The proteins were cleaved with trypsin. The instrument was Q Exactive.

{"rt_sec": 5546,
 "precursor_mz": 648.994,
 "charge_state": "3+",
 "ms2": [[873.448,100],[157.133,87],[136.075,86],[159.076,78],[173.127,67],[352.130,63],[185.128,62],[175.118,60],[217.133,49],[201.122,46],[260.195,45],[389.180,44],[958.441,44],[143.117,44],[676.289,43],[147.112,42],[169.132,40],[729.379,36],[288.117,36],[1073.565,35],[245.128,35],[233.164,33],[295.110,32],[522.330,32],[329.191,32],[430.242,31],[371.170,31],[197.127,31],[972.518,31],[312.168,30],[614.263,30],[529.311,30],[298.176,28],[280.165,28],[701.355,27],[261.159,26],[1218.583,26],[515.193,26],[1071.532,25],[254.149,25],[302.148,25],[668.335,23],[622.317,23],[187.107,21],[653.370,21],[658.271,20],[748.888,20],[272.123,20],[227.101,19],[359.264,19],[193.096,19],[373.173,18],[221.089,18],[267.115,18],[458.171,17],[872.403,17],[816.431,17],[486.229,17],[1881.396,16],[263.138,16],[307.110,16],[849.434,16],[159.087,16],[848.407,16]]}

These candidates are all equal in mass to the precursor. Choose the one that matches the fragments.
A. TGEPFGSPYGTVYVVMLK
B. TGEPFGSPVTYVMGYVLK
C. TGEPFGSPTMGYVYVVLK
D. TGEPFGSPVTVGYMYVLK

D fits best.

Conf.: 0.99
Matched peaks:
mz,ion
873.45,y7
136.08,immonium Y
159.08,b2
352.13,int(GYM)
260.20,y2
389.18,int(PFGS)
676.29,b7
147.11,y1
288.12,b3
1073.57,y9
522.33,y4
972.52,y8
298.18,int(PVT)
280.17,int(PVT-H2O)
515.19,int(GYMY)
302.15,int(PFG)
653.37,y5
658.27,b7-H2O
359.26,y3
458.17,int(YMY)
872.40,b9
816.43,y6
486.23,int(PFGSP)